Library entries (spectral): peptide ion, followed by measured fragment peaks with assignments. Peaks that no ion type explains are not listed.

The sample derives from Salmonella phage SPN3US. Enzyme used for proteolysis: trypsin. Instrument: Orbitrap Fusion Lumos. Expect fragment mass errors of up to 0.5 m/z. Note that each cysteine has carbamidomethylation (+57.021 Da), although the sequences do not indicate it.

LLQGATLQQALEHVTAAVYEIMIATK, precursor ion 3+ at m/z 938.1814
BEGIN PEAKS
mz:199.10 int:9999 assignment:a2
mz:1229.90 int:5268 assignment:y23^2
mz:227.10 int:4782 assignment:b2
mz:136.11 int:4148 assignment:imm Y
mz:355.20 int:3244 assignment:b3
mz:968.39 int:3064 assignment:y8
mz:1165.85 int:3056 assignment:y21^2
mz:319.20 int:3012 assignment:y3
mz:1115.29 int:2842 assignment:y20^2
mz:563.25 int:2541 assignment:y5
mz:1058.73 int:2398 assignment:y19^2
mz:432.26 int:2362 assignment:y4
mz:248.06 int:2093 assignment:y2
mz:1310.50 int:1991 assignment:y12
mz:1311.56 int:1899 assignment:y12 iso1
mz:676.25 int:1481 assignment:y6
mz:805.39 int:1471 assignment:y7
mz:1138.58 int:1405 assignment:y10
mz:129.13 int:1356 assignment:y1-18
mz:1067.53 int:1324 assignment:y9
mz:985.56 int:1250 assignment:y18-18^2
mz:110.14 int:1182 assignment:imm H
mz:679.37 int:1160 assignment:b7-18
END PEAKS
P(correct): 0.99

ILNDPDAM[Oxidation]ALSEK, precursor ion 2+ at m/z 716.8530
BEGIN PEAKS
mz:199.18 int:9999 assignment:a2
mz:977.35 int:6938 assignment:y9
mz:227.20 int:5253 assignment:b2
mz:489.21 int:2544 assignment:y9^2
mz:363.25 int:2328 assignment:y3
mz:547.30 int:1815 assignment:y5
mz:129.15 int:1479 assignment:y1-18
mz:765.32 int:1426 assignment:y7
mz:341.16 int:1388 assignment:b3
mz:476.23 int:1387 assignment:y4
mz:1206.41 int:1295 assignment:y11
mz:880.38 int:1294 assignment:y8
mz:147.07 int:1285 assignment:y1
mz:1092.43 int:1119 assignment:y10
mz:456.21 int:1086 assignment:b4
mz:383.16 int:786 assignment:y7^2
END PEAKS
P(correct): 0.99

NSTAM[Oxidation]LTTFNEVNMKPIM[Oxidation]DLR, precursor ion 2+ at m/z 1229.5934
BEGIN PEAKS
mz:288.13 int:9999 assignment:y2
mz:760.36 int:7939 assignment:y6
mz:356.10 int:3220 assignment:b4-18
mz:761.36 int:2946 assignment:y6 iso1
mz:175.14 int:2798 assignment:y1
mz:285.05 int:2527 assignment:b3-18
mz:521.23 int:2264 assignment:b5
mz:1133.57 int:1949 assignment:y9
mz:202.13 int:1760 assignment:b2
mz:504.25 int:1721 assignment:b5-17
mz:634.30 int:1648 assignment:b6
mz:1069.52 int:1606 assignment:a10 or y18-18^2
mz:374.13 int:1466 assignment:b4
mz:1134.60 int:1240 assignment:y9 iso1
mz:403.19 int:1206 assignment:y3
mz:303.10 int:970 assignment:b3
mz:617.31 int:939 assignment:b6-17 or y10^2
mz:606.26 int:881 assignment:a6
mz:635.49 int:840 assignment:b6 iso1
END PEAKS
P(correct): 0.99

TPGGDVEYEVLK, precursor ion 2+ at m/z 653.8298
BEGIN PEAKS
mz:603.33 int:9999 assignment:y11^2
mz:1108.40 int:6244 assignment:y10
mz:171.08 int:4809 assignment:a2
mz:147.11 int:3899 assignment:y1
mz:260.20 int:3457 assignment:y2
mz:780.35 int:2522 assignment:y6
mz:199.16 int:2406 assignment:b2
mz:129.10 int:2401 assignment:y1-18
mz:651.33 int:2068 assignment:y5
mz:1051.43 int:2058 assignment:y9
mz:359.26 int:1991 assignment:y3
mz:879.46 int:1913 assignment:y7
mz:488.25 int:1323 assignment:y4
mz:555.18 int:1268 assignment:y10^2
mz:948.29 int:1247 assignment:b9
mz:644.86 int:1095 assignment:prec-18^2
mz:428.16 int:1083 assignment:b5
mz:136.17 int:911 assignment:imm Y
mz:256.14 int:825 assignment:b3
mz:819.28 int:788 assignment:b8
mz:656.22 int:737 assignment:b7
mz:994.41 int:736 assignment:y8
mz:509.26 int:712 assignment:b6-18
mz:238.14 int:682 assignment:b3-18
mz:1047.34 int:582 assignment:b10
mz:1109.49 int:582 assignment:y10 iso1
mz:930.35 int:532 assignment:b9-18
mz:181.11 int:527 assignment:b2-18
mz:1205.47 int:520 assignment:y11
mz:801.25 int:497 assignment:b8-18
mz:527.19 int:481 assignment:b6
mz:410.14 int:471 assignment:b5-18
mz:638.20 int:441 assignment:b7-18
END PEAKS
P(correct): 0.99

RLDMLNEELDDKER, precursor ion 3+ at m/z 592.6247
BEGIN PEAKS
mz:662.31 int:9999 assignment:y5
mz:775.41 int:8432 assignment:y6
mz:516.32 int:7987 assignment:b4
mz:629.40 int:7821 assignment:b5
mz:743.37 int:6860 assignment:b6
mz:586.93 int:5400 assignment:prec-18^3
mz:872.42 int:5180 assignment:b7
mz:547.35 int:4575 assignment:y4
mz:385.32 int:4533 assignment:b3
mz:1001.47 int:4379 assignment:b8
mz:904.41 int:3911 assignment:y7
mz:388.31 int:3796 assignment:y6^2
mz:432.27 int:3025 assignment:y3
mz:175.20 int:2895 assignment:y1
mz:443.84 int:2207 assignment:y7-18^2
mz:274.27 int:2123 assignment:y4^2
mz:331.76 int:1932 assignment:y5^2
mz:744.38 int:1821 assignment:b6 iso1
mz:1033.46 int:1701 assignment:y8
mz:304.26 int:1600 assignment:y2
mz:436.94 int:1545 assignment:b7^2
mz:129.15 int:1494 assignment:a1
mz:452.83 int:1490 assignment:y7^2
mz:601.38 int:1456 assignment:a5
mz:574.41 int:1416 assignment:y9^2
mz:663.36 int:1313 assignment:y5 iso1
mz:776.47 int:1232 assignment:y6 iso1
mz:630.41 int:1150 assignment:b5 iso1
mz:873.37 int:1142 assignment:b7 iso1
mz:548.44 int:1096 assignment:y4 iso1
mz:757.42 int:1067 assignment:y6-18
mz:886.41 int:1041 assignment:y7-18
mz:1002.46 int:885 assignment:b8 iso1
mz:644.32 int:875 assignment:y5-18
mz:488.23 int:834 assignment:a4
mz:315.33 int:831 assignment:b5^2
mz:372.25 int:777 assignment:b6^2
END PEAKS
P(correct): 0.99

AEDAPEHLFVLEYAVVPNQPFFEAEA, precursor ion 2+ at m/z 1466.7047
BEGIN PEAKS
mz:810.25 int:9999 assignment:y7
mz:1149.29 int:8315 assignment:y10
mz:863.37 int:6005 assignment:b8
mz:1109.41 int:4289 assignment:b10
mz:750.20 int:4233 assignment:b7
mz:1010.40 int:3413 assignment:b9
mz:1351.55 int:3142 assignment:b12
mz:1222.51 int:2197 assignment:b11
mz:566.29 int:2123 assignment:y5
mz:1684.64 int:2049 assignment:b15
mz:120.03 int:1722 assignment:imm F
mz:1081.36 int:1307 assignment:a10
mz:938.33 int:1193 assignment:y8
mz:846.26 int:1175 assignment:b8-17
mz:982.32 int:1166 assignment:a9
mz:1783.71 int:1097 assignment:b16
END PEAKS
P(correct): 0.99